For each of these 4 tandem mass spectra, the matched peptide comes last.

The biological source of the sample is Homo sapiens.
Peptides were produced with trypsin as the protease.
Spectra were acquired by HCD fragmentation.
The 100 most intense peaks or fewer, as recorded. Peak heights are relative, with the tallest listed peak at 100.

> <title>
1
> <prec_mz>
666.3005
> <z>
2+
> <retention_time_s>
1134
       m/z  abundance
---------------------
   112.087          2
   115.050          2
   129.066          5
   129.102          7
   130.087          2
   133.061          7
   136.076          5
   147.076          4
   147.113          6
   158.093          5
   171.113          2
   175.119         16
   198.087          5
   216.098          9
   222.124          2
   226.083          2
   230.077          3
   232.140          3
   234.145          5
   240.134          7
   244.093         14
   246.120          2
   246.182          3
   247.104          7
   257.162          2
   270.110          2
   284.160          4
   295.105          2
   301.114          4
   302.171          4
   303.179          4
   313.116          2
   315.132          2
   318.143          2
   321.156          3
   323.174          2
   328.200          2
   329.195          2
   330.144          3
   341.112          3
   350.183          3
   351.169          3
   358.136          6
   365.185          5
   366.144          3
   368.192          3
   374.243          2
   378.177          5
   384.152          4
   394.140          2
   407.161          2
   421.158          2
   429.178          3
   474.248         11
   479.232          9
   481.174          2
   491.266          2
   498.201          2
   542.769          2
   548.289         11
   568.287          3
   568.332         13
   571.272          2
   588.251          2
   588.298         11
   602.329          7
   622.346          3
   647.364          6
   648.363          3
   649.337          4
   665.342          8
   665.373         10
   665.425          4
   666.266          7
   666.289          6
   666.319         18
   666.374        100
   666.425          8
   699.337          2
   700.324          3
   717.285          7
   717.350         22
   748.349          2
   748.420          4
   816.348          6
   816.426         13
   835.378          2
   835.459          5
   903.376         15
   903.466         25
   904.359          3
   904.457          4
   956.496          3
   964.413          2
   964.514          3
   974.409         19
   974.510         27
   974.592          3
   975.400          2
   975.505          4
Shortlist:
1) GGN[+0.9840]QASVENGNAGR [high]
Chemical formula: C50H82N20O23
Taxon: Homo sapiens
Annotated peaks: [(175.119, "y1 +R"), (232.140, "y2 +G"), (303.179, "y3 +A"), (474.248, "y5 +GN"), (115.050, "b2 +GG"), (230.077, "b3 +N[+0.9840]"), (358.136, "b4 +Q"), (429.178, "b5 +A"), (158.093, "y1-NH3"), (341.112, "b4-NH3"), (498.201, "b6-H2O"), (330.144, "a4"), (112.087, "immonium R-NH3")]

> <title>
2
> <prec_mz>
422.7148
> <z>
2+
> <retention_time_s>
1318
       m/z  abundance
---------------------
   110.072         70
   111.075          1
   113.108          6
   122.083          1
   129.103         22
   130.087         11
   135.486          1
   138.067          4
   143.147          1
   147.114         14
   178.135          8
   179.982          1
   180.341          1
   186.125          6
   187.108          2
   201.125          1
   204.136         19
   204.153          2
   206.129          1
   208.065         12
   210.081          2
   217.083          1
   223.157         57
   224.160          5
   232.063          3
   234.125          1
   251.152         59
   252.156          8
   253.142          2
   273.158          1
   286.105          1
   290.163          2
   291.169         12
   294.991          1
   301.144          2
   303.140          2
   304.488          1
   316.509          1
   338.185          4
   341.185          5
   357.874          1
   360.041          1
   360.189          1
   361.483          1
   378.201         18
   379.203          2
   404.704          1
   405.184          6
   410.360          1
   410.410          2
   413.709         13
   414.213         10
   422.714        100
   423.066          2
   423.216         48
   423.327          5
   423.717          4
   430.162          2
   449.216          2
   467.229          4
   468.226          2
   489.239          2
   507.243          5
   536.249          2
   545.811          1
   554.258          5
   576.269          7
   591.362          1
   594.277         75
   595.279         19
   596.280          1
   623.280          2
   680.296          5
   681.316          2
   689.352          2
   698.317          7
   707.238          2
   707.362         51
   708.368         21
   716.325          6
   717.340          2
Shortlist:
1) HLSESSGK [very high]
Chemical formula: C34H57N11O14
Taxon: Homo sapiens
Annotated peaks: [(147.114, "y1 +K"), (204.136, "y2 +G"), (291.169, "y3 +S"), (378.201, "y4 +S"), (507.243, "y5 +E"), (594.277, "y6 +S"), (707.362, "y7 +L"), (251.152, "b2 +HL"), (338.185, "b3 +S"), (467.229, "b4 +E"), (554.258, "b5 +S"), (698.317, "b7 +SG"), (129.103, "y1-H2O"), (130.087, "y1-NH3"), (186.125, "y2-H2O"), (187.108, "y2-NH3"), (273.158, "y3-H2O"), (360.189, "y4-H2O"), (489.239, "y5-H2O"), (576.269, "y6-H2O"), (689.352, "y7-H2O"), (449.216, "b4-H2O"), (536.249, "b5-H2O"), (623.280, "b6-H2O"), (223.157, "a2"), (413.709, "precursor-H2O 2+"), (422.714, "precursor 2+"), (201.125, "LS internal"), (217.083, "SE internal"), (110.072, "immonium H"), (111.075, "immonium H isotope"), (224.160, "a2 isotope"), (252.156, "b2 isotope"), (379.203, "y4 isotope"), (414.213, "precursor-H2O 2+ isotope"), (423.216, "precursor 2+ isotope"), (423.717, "precursor 2+ 2nd isotope"), (595.279, "y6 isotope"), (596.280, "y6 2nd isotope"), (708.368, "y7 isotope")]

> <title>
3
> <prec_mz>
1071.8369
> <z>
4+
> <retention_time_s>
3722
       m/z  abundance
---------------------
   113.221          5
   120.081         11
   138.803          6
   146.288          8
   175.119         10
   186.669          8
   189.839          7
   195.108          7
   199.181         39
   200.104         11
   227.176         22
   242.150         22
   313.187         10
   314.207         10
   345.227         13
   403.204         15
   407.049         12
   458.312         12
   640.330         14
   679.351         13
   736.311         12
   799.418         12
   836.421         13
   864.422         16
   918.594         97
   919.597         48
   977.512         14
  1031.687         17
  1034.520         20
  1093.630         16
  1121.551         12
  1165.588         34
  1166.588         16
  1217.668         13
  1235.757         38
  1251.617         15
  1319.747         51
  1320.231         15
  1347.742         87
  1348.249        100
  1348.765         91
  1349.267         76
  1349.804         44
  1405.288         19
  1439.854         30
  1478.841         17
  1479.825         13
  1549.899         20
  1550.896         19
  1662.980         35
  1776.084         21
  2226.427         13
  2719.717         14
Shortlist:
1) LISMAYGQIGMIQALGGFFTYFVILAENGFLPIHLLGLR [very high]
Chemical formula: C205H315N47O49S2
Taxon: Homo sapiens
Annotated peaks: [(175.119, "y1 +R"), (345.227, "y3 +GL"), (458.312, "y4 +L"), (918.594, "y8"), (1031.687, "y9 +L"), (1235.757, "y11 +GF"), (1349.804, "y12 +N"), (1478.841, "y13 +E"), (1549.899, "y14 +A"), (1662.980, "y15 +L"), (1776.084, "y16 +I"), (1347.742, "y24 2+"), (227.176, "b2 +LI"), (314.207, "b3 +S"), (679.351, "b6 +MAY"), (864.422, "b8 +GQ"), (977.512, "b9 +I"), (1034.520, "b10 +G"), (1165.588, "b11 +M"), (199.181, "a2"), (200.104, "QA internal"), (242.150, "QI internal"), (313.187, "IQA internal"), (403.204, "ISMA internal"), (120.081, "immonium F"), (919.597, "y8 isotope"), (1166.588, "b11 isotope"), (1348.249, "y24 2+ isotope"), (1550.896, "y14 isotope")]

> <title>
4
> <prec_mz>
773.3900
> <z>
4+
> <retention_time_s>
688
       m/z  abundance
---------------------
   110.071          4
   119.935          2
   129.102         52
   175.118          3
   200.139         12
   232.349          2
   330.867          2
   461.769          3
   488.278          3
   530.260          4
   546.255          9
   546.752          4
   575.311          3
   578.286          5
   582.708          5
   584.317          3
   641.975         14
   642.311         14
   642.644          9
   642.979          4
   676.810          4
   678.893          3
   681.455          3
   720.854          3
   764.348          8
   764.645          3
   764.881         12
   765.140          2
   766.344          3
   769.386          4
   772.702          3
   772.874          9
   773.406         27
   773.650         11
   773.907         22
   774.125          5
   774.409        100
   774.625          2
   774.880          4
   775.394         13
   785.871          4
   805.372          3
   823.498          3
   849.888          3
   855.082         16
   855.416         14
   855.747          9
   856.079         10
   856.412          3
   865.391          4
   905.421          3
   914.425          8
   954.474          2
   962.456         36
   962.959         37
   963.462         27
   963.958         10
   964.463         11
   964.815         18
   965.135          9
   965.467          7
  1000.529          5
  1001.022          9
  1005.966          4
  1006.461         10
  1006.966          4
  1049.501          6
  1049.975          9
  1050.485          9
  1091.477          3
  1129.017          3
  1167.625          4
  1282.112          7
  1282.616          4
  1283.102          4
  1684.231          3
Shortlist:
1) AKAEKPPLSASSPQQRPPEPETGESAGTSR [high]
Chemical formula: C129H212N40O48
Taxon: Homo sapiens
Annotated peaks: [(175.118, "y1 +R"), (578.286, "y6"), (764.348, "y8 +GE"), (865.391, "y9 +T"), (1091.477, "y11 +PE"), (546.255, "y11 2+"), (785.871, "y15 2+"), (849.888, "y16 2+ +Q"), (962.456, "y18 2+ +PQ"), (641.975, "y18 3+"), (1005.966, "y19 2+ +S"), (1049.501, "y20 2+ +S"), (1282.112, "y25 2+"), (855.082, "y25 3+"), (200.139, "b2 +AK"), (461.769, "b9 2+"), (1167.625, "b12 +ASS"), (584.317, "b12 2+"), (1000.529, "b19 2+"), (905.421, "y17-NH3 2+"), (488.278, "b10-H2O 2+"), (575.311, "b12-H2O 2+"), (546.752, "y11 2+ isotope"), (642.311, "y18 3+ isotope"), (642.644, "y18 3+ 2nd isotope"), (642.979, "y18 3+ 3rd isotope"), (855.416, "y25 3+ isotope"), (855.747, "y25 3+ 2nd isotope"), (856.079, "y25 3+ 3rd isotope"), (962.959, "y18 2+ isotope"), (963.462, "y18 2+ 2nd isotope"), (963.958, "y18 2+ 3rd isotope"), (1001.022, "b19 2+ isotope"), (1282.616, "y25 2+ isotope")]